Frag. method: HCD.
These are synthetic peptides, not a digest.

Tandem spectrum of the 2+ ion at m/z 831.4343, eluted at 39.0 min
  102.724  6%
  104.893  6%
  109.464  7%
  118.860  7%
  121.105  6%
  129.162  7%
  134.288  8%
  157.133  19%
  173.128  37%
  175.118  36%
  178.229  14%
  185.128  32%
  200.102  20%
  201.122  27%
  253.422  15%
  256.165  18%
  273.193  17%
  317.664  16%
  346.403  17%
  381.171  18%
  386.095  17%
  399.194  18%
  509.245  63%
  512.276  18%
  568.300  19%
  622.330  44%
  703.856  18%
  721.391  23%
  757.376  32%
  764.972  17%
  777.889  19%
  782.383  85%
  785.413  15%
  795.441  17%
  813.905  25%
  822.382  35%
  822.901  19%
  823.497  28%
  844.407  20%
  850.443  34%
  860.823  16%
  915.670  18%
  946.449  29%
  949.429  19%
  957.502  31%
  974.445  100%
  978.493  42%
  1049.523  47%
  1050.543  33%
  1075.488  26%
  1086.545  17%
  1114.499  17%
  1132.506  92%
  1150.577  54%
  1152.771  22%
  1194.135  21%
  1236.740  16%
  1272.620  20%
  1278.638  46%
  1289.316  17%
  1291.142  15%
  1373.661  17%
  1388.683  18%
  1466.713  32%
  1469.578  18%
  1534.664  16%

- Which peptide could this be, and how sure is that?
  {"AIAQQTAQEVLGYNR": "secure, 99%"}

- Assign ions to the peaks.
  157.133 a2, 175.118 y1, 185.128 b2, 256.165 b3, 509.245 y4, 512.276 b5, 622.330 y5, 703.856 y12++, 721.391 y6, 850.443 y7, 978.493 y8, 1049.523 y9, 1150.577 y10, 1278.638 y11, 1388.683 y12-H2O

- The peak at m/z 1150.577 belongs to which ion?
  What appears at m/z 1150.577 is y10, namely the last 10 residues (TAQEVLGYNR), charge 1+.

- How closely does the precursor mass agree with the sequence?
  That is an error of +0.5 ppm, since the calculated m/z is 831.4339.